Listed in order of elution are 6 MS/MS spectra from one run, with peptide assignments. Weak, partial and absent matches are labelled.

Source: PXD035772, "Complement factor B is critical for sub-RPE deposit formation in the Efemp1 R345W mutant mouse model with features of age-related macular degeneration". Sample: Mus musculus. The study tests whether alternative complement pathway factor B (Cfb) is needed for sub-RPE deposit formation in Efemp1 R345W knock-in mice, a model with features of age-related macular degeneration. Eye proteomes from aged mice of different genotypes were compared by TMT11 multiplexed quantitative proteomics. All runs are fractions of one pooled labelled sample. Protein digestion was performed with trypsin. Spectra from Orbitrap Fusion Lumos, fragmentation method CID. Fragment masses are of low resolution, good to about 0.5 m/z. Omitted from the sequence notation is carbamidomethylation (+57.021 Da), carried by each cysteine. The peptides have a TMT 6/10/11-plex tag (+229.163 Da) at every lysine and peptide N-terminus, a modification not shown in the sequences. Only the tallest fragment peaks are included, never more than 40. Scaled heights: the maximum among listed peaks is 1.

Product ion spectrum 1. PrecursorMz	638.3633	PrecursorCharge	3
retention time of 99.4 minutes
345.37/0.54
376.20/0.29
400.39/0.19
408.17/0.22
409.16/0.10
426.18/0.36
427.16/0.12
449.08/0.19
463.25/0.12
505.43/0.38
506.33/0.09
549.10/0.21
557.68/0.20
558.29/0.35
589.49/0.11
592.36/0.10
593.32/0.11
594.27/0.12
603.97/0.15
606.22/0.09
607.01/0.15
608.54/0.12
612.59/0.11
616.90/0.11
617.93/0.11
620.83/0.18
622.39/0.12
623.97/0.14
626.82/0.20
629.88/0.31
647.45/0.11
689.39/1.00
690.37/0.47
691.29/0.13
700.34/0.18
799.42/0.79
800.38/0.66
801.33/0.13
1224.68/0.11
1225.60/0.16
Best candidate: GGVQEVPLSQPESK (prob. 99%)
Formula: C78[13C]8H143N19[15N]2O27; Neutral mass: 1912.068 Da
Identified fragments: 689.39: y4; 799.42: b6; 345.37: y4^2+; 690.37: y4 isotope; 505.43: b8^2+; 558.29: y8^2+; 376.20: y1; 549.10: b9^2+ or y8-H2O^2+; 400.39: b6^2+ or y5-H2O^2+; 449.08: b7^2+; 700.34: b5; 603.97: b10-H2O^2+; 463.25: y2; 1224.68: b10; 592.36: y3

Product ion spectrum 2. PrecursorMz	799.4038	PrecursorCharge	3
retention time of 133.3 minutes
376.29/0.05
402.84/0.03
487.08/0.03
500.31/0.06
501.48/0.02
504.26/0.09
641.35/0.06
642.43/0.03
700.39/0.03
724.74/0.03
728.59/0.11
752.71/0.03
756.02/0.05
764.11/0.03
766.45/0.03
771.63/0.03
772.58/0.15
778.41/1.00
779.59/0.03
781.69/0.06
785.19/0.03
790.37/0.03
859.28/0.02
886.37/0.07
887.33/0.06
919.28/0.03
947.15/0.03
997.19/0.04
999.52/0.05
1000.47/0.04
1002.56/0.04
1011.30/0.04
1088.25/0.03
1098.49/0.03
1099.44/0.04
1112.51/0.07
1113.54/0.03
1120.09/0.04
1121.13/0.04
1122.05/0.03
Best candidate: IAENNDLLW[+31.9898]M[+15.9949]DYHQK (prob. 85%)
Formula: C100[13C]8H164N24[15N]2O33S; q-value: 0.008; Neutral mass: 2395.190 Da
Identified fragments: 504.26: y2; 886.37: b6; 1112.51: b8; 641.35: y3; 500.31: b7^2+; 999.52: b7; 376.29: y1; 756.02: y9^2+; 1000.47: b7 isotope; 1113.54: b8 isotope

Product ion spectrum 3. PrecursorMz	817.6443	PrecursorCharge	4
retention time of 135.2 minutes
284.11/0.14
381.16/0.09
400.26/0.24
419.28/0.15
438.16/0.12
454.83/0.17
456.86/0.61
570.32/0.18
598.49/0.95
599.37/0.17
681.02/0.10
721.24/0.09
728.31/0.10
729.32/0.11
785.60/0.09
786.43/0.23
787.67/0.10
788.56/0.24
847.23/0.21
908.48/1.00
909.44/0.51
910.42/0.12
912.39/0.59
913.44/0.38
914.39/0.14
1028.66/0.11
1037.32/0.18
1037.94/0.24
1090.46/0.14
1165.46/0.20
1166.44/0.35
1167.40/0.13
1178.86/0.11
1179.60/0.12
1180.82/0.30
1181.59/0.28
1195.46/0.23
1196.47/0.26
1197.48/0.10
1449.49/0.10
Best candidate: GLP[+15.9949]GPP[+15.9949]GAP[+15.9949]GPQGFQGPPGEPGEPGGSGPMGPR (prob. 30%)
Neutral mass: 3266.548 Da
Identified fragments: 908.48: b8; 598.49: y13^2+; 456.86: y10^2+; 912.39: y10; 909.44: b8 isotope; 913.44: y10 isotope; 1180.82: y25^2+; 1037.94: y22-H2O^2+; 788.56: y17^2+; 400.26: b2; 1195.46: y13; 847.23: b16^2+; 1037.32: b20^2+; 570.32: b4; 454.83: b8^2+; 419.28: b7^2+; 1178.86: b23^2+; 681.02: b13^2+

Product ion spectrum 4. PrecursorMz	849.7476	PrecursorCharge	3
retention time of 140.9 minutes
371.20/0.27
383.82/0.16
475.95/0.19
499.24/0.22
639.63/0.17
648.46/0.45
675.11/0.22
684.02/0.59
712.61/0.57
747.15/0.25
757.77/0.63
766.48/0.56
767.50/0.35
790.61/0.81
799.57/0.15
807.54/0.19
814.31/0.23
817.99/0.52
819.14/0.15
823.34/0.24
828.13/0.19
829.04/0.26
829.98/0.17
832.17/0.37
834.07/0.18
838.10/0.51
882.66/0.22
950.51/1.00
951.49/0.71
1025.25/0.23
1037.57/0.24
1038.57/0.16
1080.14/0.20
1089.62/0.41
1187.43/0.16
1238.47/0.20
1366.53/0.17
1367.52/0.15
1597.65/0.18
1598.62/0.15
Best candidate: AAFEW[+31.9898]NEEGAGSSPSPGLQPVR (prob. 35%)
Neutral mass: 2546.221 Da
Identified fragments: 950.51: y9; 790.61: b13-H2O^2+; 951.49: y9 isotope; 712.61: b11^2+; 766.48: y7; 648.46: b4 or b9^2+; 767.50: y7 isotope; 371.20: y3; 1037.57: y10; 1025.25: b18^2+; 499.24: y4; 882.66: b15-H2O^2+; 1080.14: b19-H2O^2+ or y20-NH3^2+; 1238.47: b8; 475.95: y9^2+; 1597.65: b13; 1366.53: b10; 383.82: y7^2+; 1038.57: y10 isotope; 1187.43: b21^2+; 1598.62: b13 isotope; 1367.52: b10 isotope; 799.57: b13^2+

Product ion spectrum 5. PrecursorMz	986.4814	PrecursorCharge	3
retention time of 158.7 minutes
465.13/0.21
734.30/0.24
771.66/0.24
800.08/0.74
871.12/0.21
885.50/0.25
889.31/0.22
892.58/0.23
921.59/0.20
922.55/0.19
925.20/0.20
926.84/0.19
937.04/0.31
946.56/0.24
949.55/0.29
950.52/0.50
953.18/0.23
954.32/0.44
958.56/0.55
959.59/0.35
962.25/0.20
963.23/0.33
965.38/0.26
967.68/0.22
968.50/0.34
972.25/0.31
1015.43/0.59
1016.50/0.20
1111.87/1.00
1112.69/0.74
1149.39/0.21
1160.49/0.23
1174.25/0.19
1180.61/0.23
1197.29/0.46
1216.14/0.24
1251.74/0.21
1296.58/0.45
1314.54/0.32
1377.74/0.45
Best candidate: ALSPAESPVVAW[+3.9949]SDPTTPQEADGQDR (prob. 35%)
Neutral mass: 2956.422 Da
Identified fragments: 1015.43: y9; 963.23: b17-H2O^2+; 1314.54: y12; 972.25: b17^2+; 885.50: b7; 1180.61: b10 or y22^2+; 889.31: y16^2+; 871.12: b15^2+; 1251.74: b11; 1149.39: b20^2+; 921.59: b16^2+; 1016.50: y9 isotope

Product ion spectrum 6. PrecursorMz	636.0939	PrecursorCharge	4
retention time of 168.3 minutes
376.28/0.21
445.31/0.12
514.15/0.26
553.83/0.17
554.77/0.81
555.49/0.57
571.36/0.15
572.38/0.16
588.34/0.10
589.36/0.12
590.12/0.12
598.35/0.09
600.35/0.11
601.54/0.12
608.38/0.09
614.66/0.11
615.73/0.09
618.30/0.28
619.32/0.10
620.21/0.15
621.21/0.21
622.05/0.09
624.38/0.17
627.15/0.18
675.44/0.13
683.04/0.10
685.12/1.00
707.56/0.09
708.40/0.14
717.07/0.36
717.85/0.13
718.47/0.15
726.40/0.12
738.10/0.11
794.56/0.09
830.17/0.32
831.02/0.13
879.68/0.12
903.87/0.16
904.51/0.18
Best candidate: SQPPSPGLIASPAPPDLDPEAVR via the M+1 peak (prob. 90%)
Formula: C110[13C]4H183N28[15N]O36; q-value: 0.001; Neutral mass: 2540.346 Da (M+1 peak)
Identified fragments: 554.77: y10^2+; 717.07: b13^2+; 571.36: y5; 445.31: b2; 726.40: b5